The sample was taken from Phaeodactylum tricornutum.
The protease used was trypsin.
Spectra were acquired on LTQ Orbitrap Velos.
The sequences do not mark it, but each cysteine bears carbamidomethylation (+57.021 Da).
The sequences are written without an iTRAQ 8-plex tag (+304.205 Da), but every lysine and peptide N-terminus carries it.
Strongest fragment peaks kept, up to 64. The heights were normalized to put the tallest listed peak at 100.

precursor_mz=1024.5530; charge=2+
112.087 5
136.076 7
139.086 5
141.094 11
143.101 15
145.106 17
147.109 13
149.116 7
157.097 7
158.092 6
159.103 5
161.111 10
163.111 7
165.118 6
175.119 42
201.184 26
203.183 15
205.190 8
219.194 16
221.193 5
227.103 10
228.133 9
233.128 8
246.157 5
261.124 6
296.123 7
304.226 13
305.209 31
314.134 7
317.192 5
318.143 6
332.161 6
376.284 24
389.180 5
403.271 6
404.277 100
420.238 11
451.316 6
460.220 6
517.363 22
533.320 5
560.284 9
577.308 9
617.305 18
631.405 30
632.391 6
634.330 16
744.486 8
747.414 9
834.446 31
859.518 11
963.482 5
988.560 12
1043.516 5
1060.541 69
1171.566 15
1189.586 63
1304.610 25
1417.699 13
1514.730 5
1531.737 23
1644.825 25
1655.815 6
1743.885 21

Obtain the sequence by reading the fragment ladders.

The precursor appears at m/z 1024.5530 with charge 2+; its neutral mass is 2047.091 Da.

y fragments, read from the C-terminus, starting with one water and one proton (19.018):
y1 175.119: +156.101 = R
y2 246.157: +71.038 = A
y3 317.192: +71.035 = A
y5 577.308: +260.116 = possibly L/I + M(+15.99), or P + Y (order not shown)
y6 634.330: +57.022 = G
y7 747.414: +113.084 = L/I
y8 834.446: +87.032 = S
y9 963.482: +129.036 = E
y10 1060.541: +97.059 = P
y11 1189.586: +129.045 = E
y12 1304.610: +115.024 = D
y13 1417.699: +113.089 = L/I
y14 1531.737: +114.038 = N
y15 1644.825: +113.088 = L/I
The last y ion falls 403.27 short of MH+, which corresponds to V with the terminal +304.21

The b series is read from the N-terminus and starts from a proton (1.007):
b1 404.277: +403.270 = V with the terminal +304.21
b2 517.363: +113.086 = L/I
b3 631.405: +114.042 = N
b4 744.486: +113.081 = L/I
b5 859.518: +115.032 = D
b6 988.560: +129.042 = E

The steps fix VLNLDEPESLG[260.116 Da]AAR, where a mass stands for residues that they leave open. Any L could be I.

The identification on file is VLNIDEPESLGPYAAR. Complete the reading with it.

260.116 = PY (calculated 260.116)
Total: 2047.089 Da calculated, 2047.091 Da from the precursor.

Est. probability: 99%
Identified fragments: y1 (175.119), y2 (246.157), y3 (317.192), y5 (577.308), y6 (634.330), y7 (747.414), y8 (834.446), y9 (963.482), y10 (1060.541), y11 (1189.586), y12 (1304.610), y13 (1417.699), y14 (1531.737), y15 (1644.825), b1 (404.277), b2 (517.363), b3 (631.405), b4 (744.486), b5 (859.518), b6 (988.560), y1-NH3 (158.092), y5-NH3 (560.284), y6-NH3 (617.305), y10-NH3 (1043.516), y11-H2O (1171.566), a1 (376.284), internal EP (227.103), internal LN (228.133), internal PY-CO (233.128), internal PY (261.124), internal PES-H2O (296.123), internal PES (314.134), internal GPY (318.143), internal PYA (332.161), internal GPYA (389.180), imm R-NH3 (112.087), imm Y (136.076)